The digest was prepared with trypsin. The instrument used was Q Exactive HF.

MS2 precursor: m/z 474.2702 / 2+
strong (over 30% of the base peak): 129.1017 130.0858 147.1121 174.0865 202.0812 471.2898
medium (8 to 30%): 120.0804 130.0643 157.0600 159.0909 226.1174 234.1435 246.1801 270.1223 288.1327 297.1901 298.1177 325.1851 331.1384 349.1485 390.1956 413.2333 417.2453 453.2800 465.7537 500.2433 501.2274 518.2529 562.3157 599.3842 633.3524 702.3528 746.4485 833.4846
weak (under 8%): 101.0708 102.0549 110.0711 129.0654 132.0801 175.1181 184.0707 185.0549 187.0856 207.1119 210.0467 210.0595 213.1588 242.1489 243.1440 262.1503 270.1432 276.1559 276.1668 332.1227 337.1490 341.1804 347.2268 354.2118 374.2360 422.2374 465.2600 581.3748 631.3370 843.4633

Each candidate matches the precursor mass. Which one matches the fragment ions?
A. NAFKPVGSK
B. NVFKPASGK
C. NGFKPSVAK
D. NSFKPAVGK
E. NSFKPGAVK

E
Count of matched b and y ions: 4 for A, 3 for B, 3 for C, 9 for D and 11 for E.

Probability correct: 99%
Annotation: int GA-CO = 101.0708, F immonium = 120.0804, int GA = 129.0654, y1-H2O = 129.1017, y1-NH3 = 130.0858, y1 = 147.1121, a2 = 174.0865, b2-H2O = 184.0707, b2-NH3 = 185.0549, b2 = 202.0812, int PGA = 226.1174, y2 = 246.1801, int FK = 276.1668, int PGAV = 325.1851, b3-H2O = 331.1384, b3-NH3 = 332.1227, b3 = 349.1485, int KPGA = 354.2118, y4 = 374.2360, y8++ = 417.2453, p-H2O++ = 465.2600, p-NH3++ = 465.7537, y5 = 471.2898, y6 = 599.3842, b7 = 702.3528, y7 = 746.4485, y8 = 833.4846